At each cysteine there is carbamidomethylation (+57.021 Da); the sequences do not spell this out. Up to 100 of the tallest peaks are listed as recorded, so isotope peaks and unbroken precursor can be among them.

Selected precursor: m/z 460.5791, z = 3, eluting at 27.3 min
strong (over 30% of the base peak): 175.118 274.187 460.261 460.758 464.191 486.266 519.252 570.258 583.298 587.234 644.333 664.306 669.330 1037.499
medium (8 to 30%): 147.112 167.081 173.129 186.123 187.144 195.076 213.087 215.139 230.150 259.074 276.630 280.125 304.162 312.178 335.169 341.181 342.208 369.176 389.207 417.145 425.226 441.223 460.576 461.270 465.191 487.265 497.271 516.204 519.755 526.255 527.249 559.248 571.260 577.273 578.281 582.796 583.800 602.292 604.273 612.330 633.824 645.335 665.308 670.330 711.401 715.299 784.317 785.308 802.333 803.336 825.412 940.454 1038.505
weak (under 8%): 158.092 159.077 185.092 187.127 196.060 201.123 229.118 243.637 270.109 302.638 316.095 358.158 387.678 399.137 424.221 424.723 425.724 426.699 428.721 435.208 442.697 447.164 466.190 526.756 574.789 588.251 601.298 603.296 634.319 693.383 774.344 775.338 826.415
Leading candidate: ITKPDGVVEEHR [confident, 99%]
Chemical formula: C59H98N18O20 | Theoretical neutral mass: 1378.7205 Da | Explained intensity: 34% | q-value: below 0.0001 | From protein: HCLS1-associated protein X-1 (Hax1, A0A3L7IGC1) | Species: Cricetulus griseus | Residues whose order the peaks leave open: none
Identified fragments: 158.092 [y1-NH3] | 175.118 [y1] | 187.144 [a2] | 215.139 [b2] | 270.109 [PDG internal] | 276.630 [y4-H2O++] | 312.178 [y2] | 335.169 [y5++] | 341.181 [KPD internal] | 358.158 [VEE internal] | 369.176 [PDGV internal] | 441.223 [y3] | 460.576 [precursor+++] | 519.252 [y9++] | 519.755 [y9++ iso1] | 570.258 [y4] | 571.260 [y4 iso1] | 574.789 [y10-NH3++] | 583.298 [y10++] | 583.800 [y10++ iso1] | 612.330 [b6] | 633.824 [y11++] | 669.330 [y5] | 670.330 [y5 iso1] | 693.383 [b7-H2O] | 711.401 [b7] | 825.412 [y7] | 826.415 [y7 iso1] | 940.454 [y8] | 1037.499 [y9] | 1038.505 [y9 iso1]
Probable second peptide in the scan: DDREAQSICER (3+), giving 304.162 [y2] | 464.191 [y3] | 516.204 [b4] | 577.273 [y4] | 664.306 [y5] | 715.299 [b6] | 802.333 [b7]

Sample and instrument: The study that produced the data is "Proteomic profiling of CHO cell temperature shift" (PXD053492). organism=Cricetulus griseus. Experimental condition: strain: CHO-K1 (monoclonal antibody producing); material: cells; medium: SFM-II; treatment: 37 °C (no shift). enzyme=trypsin. Fragmentation was carried out by HCD, with Orbitrap Eclipse as the instrument.